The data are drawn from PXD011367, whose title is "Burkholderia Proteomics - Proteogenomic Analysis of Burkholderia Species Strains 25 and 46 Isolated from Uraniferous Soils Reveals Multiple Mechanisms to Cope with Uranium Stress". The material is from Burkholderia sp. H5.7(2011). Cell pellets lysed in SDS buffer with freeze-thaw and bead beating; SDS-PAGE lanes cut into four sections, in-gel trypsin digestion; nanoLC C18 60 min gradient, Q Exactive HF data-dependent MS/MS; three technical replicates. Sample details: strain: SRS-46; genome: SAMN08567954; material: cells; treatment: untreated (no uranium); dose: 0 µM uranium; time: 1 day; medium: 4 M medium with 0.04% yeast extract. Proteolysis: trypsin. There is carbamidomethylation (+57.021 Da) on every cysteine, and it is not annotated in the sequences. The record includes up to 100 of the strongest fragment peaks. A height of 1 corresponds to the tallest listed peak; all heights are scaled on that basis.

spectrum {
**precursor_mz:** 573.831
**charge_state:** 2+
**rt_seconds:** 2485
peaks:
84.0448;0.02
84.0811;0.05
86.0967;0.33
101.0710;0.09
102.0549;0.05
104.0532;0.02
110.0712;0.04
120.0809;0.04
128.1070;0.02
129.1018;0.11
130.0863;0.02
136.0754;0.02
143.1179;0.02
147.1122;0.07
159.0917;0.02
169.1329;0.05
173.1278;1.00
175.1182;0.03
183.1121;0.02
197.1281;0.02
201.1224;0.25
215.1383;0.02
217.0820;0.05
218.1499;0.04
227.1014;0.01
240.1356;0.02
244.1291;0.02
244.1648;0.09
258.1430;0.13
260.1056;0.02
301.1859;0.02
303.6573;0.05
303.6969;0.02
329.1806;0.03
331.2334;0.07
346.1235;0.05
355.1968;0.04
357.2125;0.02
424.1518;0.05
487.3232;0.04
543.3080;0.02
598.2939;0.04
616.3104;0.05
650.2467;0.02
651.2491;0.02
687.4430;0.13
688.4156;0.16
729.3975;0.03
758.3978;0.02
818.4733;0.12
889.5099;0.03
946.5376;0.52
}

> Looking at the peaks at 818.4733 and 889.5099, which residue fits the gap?
The gap equals 71.0366 and corresponds to alanine (A), which has a residue mass of 71.0371.

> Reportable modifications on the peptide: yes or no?
Negative.

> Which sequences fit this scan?
TVGAMLSGVIAK [99%]

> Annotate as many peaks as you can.
imm K-NH3 at 84.0811; imm L/I at 86.0967; imm M at 104.0532; y1-H2O at 129.1018; y1-NH3 at 130.0863; y1 at 147.1122; a2 at 173.1278; b2-H2O at 183.1121; b2 at 201.1224; y2 at 218.1499; b3-H2O at 240.1356; int. SGV at 244.1291; b3 at 258.1430; int. GAM at 260.1056; a4 at 301.1859; b4 at 329.1806; y3 at 331.2334; int. LSGV at 357.2125; y5 at 487.3232; y7 at 687.4430; y8 at 818.4733; y9 at 889.5099; y10 at 946.5376

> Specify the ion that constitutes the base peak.
The peak at m/z 173.1278 is the ion a2, which here means the first 2 residues (TV), charge 1+, minus CO.

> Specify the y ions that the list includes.
y1, y2, y3, y5, y7, y8, y9 and y10.

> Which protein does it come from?
Glutamate synthase [NADPH] large chain (JAO13_33755, A0A8I1ATF8, Burkholderia cepacia), residues 1311 to 1322 (other genes whose proteins hold it: 9).

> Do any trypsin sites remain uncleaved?
No site was missed.